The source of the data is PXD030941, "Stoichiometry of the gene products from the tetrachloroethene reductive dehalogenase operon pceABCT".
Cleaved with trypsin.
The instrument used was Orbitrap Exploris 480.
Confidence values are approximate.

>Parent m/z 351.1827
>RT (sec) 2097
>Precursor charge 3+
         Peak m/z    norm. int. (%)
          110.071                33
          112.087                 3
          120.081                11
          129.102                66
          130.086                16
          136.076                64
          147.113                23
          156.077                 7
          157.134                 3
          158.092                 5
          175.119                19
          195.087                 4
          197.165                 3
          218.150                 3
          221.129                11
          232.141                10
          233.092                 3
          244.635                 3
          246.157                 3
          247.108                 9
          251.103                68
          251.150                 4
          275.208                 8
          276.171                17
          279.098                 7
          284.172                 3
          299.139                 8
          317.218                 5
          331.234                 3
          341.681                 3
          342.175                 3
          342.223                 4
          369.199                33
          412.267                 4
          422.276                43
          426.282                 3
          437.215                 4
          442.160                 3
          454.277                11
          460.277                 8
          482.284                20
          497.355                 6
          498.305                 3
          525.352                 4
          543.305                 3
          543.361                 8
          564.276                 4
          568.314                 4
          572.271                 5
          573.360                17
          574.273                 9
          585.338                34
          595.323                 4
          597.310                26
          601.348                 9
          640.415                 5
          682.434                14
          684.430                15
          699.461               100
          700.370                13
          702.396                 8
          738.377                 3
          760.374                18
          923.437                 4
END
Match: KYYDIHGR (prob. 99%)
PTMs: none
Molecular formula: C48H70N14O13
Error: +1.5 ppm
Matched intensity: 28%
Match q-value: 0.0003
Neutral mass: 1050.526 Da
Order taken from the database: none
Peak labels: 110.071 is immonium H, 112.087 is immonium R-NH3, 136.076 is immonium Y, 158.092 is y1-NH3, 175.119 is y1, 232.141 is y2, 342.175 is b5 2+, 369.199 is y3, 437.215 is b3-H2O, 442.160 is int YYD, 482.284 is y4, 597.310 is y5, 760.374 is y6, 923.437 is y7